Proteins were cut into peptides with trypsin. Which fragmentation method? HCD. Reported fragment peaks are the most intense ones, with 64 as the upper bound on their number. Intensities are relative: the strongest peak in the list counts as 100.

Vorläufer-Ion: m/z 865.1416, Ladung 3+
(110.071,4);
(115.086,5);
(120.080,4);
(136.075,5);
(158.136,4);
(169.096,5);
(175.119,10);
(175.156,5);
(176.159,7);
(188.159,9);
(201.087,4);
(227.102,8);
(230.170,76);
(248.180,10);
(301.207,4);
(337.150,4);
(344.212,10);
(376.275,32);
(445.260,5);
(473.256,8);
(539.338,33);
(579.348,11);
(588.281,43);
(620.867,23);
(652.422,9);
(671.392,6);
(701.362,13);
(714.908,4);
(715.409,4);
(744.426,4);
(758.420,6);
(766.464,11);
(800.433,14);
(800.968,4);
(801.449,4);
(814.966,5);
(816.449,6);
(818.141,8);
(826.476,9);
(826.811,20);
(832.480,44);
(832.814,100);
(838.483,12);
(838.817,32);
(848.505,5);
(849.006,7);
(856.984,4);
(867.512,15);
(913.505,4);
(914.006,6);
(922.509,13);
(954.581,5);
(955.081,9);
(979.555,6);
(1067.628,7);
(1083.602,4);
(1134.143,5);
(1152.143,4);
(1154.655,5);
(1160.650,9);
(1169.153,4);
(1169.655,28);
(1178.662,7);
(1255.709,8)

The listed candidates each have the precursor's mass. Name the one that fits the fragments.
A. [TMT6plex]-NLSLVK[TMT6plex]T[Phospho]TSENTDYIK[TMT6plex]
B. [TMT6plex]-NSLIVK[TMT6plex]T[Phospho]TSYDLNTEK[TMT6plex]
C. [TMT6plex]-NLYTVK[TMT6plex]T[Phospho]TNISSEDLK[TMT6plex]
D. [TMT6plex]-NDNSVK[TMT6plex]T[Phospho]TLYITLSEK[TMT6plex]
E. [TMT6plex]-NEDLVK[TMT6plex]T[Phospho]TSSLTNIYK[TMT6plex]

The peptide is [TMT6plex]-NEDLVK[TMT6plex]T[Phospho]TSSLTNIYK[TMT6plex] (E). For the b and y ions, the match counts are 3 for A, 2 for B, 2 for C, 2 for D and 14 for E.

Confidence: high
Peak identities: 136.075 [immonium Y], 230.170 [cleaved tag], 344.212 [b1], 376.275 [y1], 445.260 [a2], 473.256 [b2], 539.338 [y2], 579.348 [b6^2+], 588.281 [b3], 620.867 [b7-98^2+], 652.422 [y3], 671.392 [b8-98^2+], 701.362 [b4], 714.908 [b9-98^2+], 715.409 [b9-98^2+ isotope], 758.420 [b10-98^2+], 766.464 [y4], 800.433 [b5], 814.966 [b11-98^2+], 832.480 [p-98^3+], 832.814 [p-98^3+ isotope], 848.505 [y11-98^2+], 849.006 [y11-98^2+ isotope], 867.512 [y5], 922.509 [b13-98^2+], 954.581 [y13-98^2+], 955.081 [y13-98^2+ isotope], 1067.628 [y7], 1154.655 [y8], 1255.709 [y9]